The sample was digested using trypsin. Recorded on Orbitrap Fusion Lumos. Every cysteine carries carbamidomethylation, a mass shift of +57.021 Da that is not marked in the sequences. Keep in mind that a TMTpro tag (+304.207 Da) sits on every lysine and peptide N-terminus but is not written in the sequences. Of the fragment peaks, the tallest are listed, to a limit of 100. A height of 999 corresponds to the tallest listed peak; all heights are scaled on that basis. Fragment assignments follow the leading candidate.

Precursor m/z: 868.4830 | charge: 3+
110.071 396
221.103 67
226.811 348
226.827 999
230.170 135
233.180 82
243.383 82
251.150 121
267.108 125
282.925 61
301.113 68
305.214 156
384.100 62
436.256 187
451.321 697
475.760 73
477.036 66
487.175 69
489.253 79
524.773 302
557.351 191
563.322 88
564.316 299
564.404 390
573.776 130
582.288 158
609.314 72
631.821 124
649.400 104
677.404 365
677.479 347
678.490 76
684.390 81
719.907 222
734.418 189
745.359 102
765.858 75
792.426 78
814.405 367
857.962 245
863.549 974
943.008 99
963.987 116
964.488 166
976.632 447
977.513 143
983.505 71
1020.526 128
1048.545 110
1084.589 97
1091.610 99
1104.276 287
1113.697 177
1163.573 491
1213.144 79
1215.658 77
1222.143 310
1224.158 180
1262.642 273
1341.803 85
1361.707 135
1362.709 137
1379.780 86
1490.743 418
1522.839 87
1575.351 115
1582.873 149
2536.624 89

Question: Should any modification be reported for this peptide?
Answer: No, there is none to report.

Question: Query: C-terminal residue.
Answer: Lysine, K.

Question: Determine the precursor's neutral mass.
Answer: From (m/z − 1.00728) × 3 we get 2602.427 Da.

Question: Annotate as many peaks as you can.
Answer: y1 +K = 451.321, y2 +L = 564.404, y3 +L = 677.479, y5 +GE = 863.549, y6 +L = 976.632, y7 +H = 1113.697, y7(2+) = 557.351, y9 +VE = 1341.803, y17(2+) = 1084.589, b1 +M = 436.256, b2 +Q = 564.316, b3 +L = 677.404, b4 +G = 734.418, b6 +EN = 977.513, b7 +A = 1048.545, b8 +D = 1163.573, b9 +V = 1262.642, b10 +V = 1361.707, b11 +E = 1490.743, b12(2+) +H = 814.405, b15(2+) +LGE = 963.987, b16(2+) +L = 1020.526, a3 = 649.400, internal HL = 251.150, internal EH = 267.108, internal GEN = 301.113, imm. H = 110.071, intact tag = 305.214, b15(2+) M+1 = 964.488, b10 M+1 = 1362.709

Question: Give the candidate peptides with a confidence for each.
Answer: {"MQLGENADVVEHLGELLK": "99%"}

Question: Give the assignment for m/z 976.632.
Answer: m/z 976.632 is identified as y6, representing the last 6 residues (LGELLK), charge 1+.